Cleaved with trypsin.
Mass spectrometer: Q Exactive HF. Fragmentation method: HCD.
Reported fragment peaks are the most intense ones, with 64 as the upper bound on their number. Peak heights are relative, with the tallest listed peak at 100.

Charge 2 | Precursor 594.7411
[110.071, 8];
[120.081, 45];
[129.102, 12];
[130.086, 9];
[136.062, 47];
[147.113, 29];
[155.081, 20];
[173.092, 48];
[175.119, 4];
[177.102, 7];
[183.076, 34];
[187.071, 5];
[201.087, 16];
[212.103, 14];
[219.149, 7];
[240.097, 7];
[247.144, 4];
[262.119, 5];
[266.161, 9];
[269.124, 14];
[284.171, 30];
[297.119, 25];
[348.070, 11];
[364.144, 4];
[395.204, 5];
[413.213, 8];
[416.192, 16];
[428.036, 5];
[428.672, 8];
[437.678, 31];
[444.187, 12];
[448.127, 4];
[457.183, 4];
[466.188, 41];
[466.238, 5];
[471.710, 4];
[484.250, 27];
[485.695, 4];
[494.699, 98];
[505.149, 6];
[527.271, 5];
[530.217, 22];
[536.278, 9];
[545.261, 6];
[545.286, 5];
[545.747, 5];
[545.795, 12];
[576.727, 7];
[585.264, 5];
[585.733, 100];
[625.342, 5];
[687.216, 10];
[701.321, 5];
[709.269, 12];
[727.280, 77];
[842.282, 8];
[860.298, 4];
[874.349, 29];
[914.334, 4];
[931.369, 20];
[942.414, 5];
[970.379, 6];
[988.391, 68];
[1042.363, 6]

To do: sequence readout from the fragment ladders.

The precursor ion at m/z 594.7411 carries charge 2+, so its neutral mass is 1187.468 Da.

y ions: C-terminus first, starting mass water plus a proton (19.018):
y1 147.113: +128.095 = K
y2 284.171: +137.058 = H
y3 413.213: +129.042 = E
y4 484.250: +71.037 = A
y5 727.280: +243.030 = Y(+79.97)
y6 874.349: +147.069 = F
y7 931.369: +57.020 = G
y8 988.391: +57.022 = G
Beyond the last y ion, up to the whole peptide (MH+): 200.08 = perhaps A + E (order unknown)

Here is the b series, read from the N-terminus and starting from a proton (1.007):
b2 201.087: +200.080 = perhaps A + E, or C + P (order unknown)
b 1042.363: +841.276 = a stretch of undetermined residues
Spacing between the final b ion and MH+ minus water: 128.10 = K

Reading, N- to C-terminus: <200.080>GGFY[Phospho]AEHK (unresolved stretches are given as masses).

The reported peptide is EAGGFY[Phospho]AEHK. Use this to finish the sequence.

200.080: EA, 200.080 by calculation
The peptide's calculated mass is 1187.465 Da.

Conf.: very high
Fragment matches:
585.733  prec-H2O^2
494.699  y8^2
727.280  y5
988.391  y8
173.092  a2
120.081  immonium F
466.188  y7^2
183.076  b2-H2O
437.678  y6^2
284.171  y2
147.113  y1
874.349  y6
484.250  y4
297.119  b4-H2O
530.217  y9^2
931.369  y7
201.087  b2
129.102  y1-H2O
444.187  b5-H2O
709.269  y5-H2O
687.216  b6-H2O
266.161  y2-H2O
130.086  y1-NH3
110.071  immonium H
413.213  y3
428.672  y6-H2O^2
240.097  b3-H2O
970.379  y8-H2O
1042.363  b9
505.149  internal GGFY[Phospho]
545.747  prec-H3PO4^2
395.204  y3-H2O
466.238  y4-H2O
262.119  internal GGF
485.695  y8-H2O^2
457.183  y7-H2O^2
448.127  internal GFY[Phospho]
364.144  y5^2
914.334  y7-NH3